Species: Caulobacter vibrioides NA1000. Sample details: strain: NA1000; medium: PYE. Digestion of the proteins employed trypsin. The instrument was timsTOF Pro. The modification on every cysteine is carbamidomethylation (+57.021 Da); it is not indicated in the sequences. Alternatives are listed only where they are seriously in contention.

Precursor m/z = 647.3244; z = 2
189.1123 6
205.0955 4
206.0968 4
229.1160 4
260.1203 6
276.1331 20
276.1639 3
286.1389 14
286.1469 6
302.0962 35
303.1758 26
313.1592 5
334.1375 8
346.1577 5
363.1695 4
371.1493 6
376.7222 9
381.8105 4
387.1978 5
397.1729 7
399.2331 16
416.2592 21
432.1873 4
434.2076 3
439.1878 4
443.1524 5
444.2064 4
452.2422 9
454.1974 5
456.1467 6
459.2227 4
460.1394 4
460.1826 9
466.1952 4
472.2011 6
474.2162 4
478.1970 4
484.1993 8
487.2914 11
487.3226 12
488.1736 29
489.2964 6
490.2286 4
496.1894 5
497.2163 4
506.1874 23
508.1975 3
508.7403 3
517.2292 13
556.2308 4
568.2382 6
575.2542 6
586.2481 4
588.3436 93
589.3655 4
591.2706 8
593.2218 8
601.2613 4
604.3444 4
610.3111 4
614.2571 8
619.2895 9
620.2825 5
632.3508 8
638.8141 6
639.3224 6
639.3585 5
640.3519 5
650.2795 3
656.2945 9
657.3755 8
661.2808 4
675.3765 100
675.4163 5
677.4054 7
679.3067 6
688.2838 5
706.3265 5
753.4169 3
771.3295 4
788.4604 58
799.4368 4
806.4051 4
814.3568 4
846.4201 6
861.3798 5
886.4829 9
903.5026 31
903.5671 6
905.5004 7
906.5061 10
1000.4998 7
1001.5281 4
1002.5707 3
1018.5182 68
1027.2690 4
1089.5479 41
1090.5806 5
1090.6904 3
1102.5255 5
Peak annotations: 303.1758 -> y2 +QR; 416.2592 -> y3 +I; 487.2914 -> y4 +A; 588.3436 -> y5 +T; 675.3765 -> y6 +S; 788.4604 -> y7 +L; 452.2422 -> y8^2 +D; 1018.5182 -> y9 +D; 1089.5479 -> y10 +A; 205.0955 -> b2 +GF; 276.1331 -> b3 +A; 506.1874 -> b5 +DD; 286.1469 -> y2-NH3; 399.2331 -> y3-NH3; 1000.4998 -> y9-H2O; 488.1736 -> b5-H2O; 601.2613 -> b6-H2O; 688.2838 -> b7-H2O; 638.8141 -> precursor-NH3^2; 229.1160 -> internal DL; 260.1203 -> internal STA; 302.0962 -> internal ADD; 334.1375 -> internal FAD
Call: GFADDLSTAIQR
Chance of being right: 99%
Close rivals: nothing close
Chemical formula: C55H88N16O20
Precursor error: -1.4 ppm
Intensity explained: 57%
Backbone bonds with an ion: 9 of 11
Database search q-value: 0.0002
Protein: TolQ protein (tolQ, A0A0H3CBC4)
Location: 215-226
Species: Caulobacter vibrioides
Termini: one end was not made by the enzyme
Order not fixed by the main ion series: G1-F2, Q11-R12